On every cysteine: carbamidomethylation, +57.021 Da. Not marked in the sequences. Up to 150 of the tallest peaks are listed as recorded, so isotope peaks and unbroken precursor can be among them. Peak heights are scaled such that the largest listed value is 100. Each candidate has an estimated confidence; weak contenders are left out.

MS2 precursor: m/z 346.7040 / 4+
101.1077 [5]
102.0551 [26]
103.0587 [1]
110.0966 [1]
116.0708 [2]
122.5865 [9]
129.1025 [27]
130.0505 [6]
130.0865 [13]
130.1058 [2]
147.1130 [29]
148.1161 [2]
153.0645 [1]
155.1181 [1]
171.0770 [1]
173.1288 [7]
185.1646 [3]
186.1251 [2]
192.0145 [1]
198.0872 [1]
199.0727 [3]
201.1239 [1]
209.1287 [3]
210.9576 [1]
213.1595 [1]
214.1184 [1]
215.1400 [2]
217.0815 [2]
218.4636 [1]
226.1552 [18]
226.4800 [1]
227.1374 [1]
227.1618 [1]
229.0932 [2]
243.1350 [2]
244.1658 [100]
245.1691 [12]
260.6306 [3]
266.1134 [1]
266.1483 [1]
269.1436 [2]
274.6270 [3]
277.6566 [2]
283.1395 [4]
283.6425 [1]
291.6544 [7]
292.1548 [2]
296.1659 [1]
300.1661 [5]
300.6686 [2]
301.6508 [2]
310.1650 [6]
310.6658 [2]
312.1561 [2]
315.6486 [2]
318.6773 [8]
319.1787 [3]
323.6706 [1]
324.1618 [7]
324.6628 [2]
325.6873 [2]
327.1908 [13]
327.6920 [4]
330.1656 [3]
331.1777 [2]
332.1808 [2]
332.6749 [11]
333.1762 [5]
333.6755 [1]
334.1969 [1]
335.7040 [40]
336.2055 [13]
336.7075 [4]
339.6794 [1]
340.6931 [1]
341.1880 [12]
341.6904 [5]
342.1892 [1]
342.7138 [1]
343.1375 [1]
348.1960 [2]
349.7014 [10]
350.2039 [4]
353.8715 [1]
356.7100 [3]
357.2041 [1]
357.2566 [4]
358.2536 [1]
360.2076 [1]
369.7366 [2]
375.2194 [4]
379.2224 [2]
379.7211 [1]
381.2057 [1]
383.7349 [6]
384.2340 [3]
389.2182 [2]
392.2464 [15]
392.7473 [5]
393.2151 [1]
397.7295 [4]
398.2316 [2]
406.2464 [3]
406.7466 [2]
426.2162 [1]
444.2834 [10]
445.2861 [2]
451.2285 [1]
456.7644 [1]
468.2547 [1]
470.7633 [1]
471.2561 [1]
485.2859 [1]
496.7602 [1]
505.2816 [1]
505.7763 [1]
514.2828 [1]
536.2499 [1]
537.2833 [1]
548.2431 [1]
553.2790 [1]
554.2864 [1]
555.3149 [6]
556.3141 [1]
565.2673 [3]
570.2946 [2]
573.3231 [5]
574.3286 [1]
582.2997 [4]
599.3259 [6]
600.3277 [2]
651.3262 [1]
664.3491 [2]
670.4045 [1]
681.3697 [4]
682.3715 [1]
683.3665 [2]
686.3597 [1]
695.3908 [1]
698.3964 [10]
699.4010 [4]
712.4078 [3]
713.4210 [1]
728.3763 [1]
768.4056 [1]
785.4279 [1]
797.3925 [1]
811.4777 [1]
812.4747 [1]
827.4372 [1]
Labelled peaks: 101.1077 [a1], 102.0551 [immonium E], 103.0587 [immonium E 13C], 122.5865 [y2++], 129.1025 [b2++], 130.0865 [y1-NH3], 147.1130 [y1], 148.1161 [y1 13C], 173.1288 [internal-SL-CO], 185.1646 [internal-VL-CO], 186.1251 [b3++], 199.0727 [internal-ES-H2O], 201.1239 [internal-SL], 213.1595 [internal-VL], 214.1184 [internal-NV], 215.1400 [internal-LE-CO], 217.0815 [internal-ES], 226.1552 [y2-H2O], 227.1374 [y2-NH3], 229.0932 [internal-NN], 243.1350 [internal-LE], 244.1658 [y2], 245.1691 [y2 13C], 291.6544 [b5-NH3++], 292.1548 [b5-NH3++ 13C], 300.1661 [b5++], 300.6686 [b5++ 13C], 312.1561 [internal-LES-H2O], 330.1656 [internal-LES], 340.6931 [b6-H2O++], 341.1880 [b6-NH3++], 341.6904 [b6-NH3++ 13C], 342.1892 [b6-NH3++ 13C2], 343.1375 [internal-NNN], 349.7014 [b6++], 350.2039 [b6++ 13C], 357.2566 [y3], 397.7295 [b7-NH3++], 398.2316 [b7-NH3++ 13C], 406.2464 [b7++], 406.7466 [b7++ 13C], 444.2834 [y4], 445.2861 [y4 13C], 468.2547 [b4-NH3], 470.7633 [b8++], 485.2859 [b4], 505.2816 [b9-H2O++], 505.7763 [b9-NH3++], 514.2828 [b9++], 555.3149 [y5-H2O], 556.3141 [y5-H2O 13C], 573.3231 [y5], 574.3286 [y5 13C], 582.2997 [b5-NH3], 599.3259 [b5], 600.3277 [b5 13C], 670.4045 [a6], 681.3697 [b6-NH3], 682.3715 [b6-NH3 13C], 698.3964 [b6], 699.4010 [b6 13C], 811.4777 [b7], 812.4747 [b7 13C]
Candidates, best first:
* KKNNNVLESLPK [0.99]
Mods: none; Theoretical neutral mass: 1382.7882 Da; Precursor mass error: -0.9 ppm; Backbone bonds with an ion: 10 of 11; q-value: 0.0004; Species: Saccharomyces cerevisiae; Neutral mass: 1382.787 Da; Order not fixed by the main ion series: none

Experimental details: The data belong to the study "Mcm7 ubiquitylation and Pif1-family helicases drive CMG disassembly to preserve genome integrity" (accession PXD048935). The sample comes from Saccharomyces cerevisiae. Experimental condition: strain: W303 background; material: cell extract immunoprecipitate; time: mid S-phase; extract: IgG immunoprecipitation, gel lane cut into 40 slices. The protein sample was treated with trypsin for digestion. The peptides were measured on Orbitrap Exploris 480.